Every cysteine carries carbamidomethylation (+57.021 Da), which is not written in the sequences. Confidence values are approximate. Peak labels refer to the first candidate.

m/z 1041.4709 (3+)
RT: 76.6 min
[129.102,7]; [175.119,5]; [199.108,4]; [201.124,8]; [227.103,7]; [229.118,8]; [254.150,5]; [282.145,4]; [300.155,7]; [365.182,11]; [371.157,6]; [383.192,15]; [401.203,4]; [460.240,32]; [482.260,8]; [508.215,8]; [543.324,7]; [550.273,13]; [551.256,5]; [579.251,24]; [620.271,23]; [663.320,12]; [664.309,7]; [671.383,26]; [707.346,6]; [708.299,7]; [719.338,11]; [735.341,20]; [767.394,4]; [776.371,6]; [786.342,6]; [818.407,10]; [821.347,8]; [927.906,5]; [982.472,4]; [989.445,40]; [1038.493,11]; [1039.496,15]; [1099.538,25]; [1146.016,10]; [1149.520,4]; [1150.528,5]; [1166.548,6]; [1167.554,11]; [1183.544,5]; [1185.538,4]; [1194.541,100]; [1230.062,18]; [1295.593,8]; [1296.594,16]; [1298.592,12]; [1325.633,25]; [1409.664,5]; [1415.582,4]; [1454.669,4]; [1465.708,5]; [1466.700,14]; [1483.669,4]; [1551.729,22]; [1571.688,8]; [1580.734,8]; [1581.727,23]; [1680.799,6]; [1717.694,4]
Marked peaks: none made
Candidate: no confident match

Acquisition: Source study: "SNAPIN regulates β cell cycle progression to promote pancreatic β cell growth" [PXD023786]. Sample organism: Mus musculus. Sample conditions: strain: Min6; material: pancreatic beta cell line cells; treatment: anti-Flag pull-down; extract: Flag immunoprecipitation eluate. Cleaved with trypsin. How were the spectra acquired? On Orbitrap Fusion Lumos, using HCD.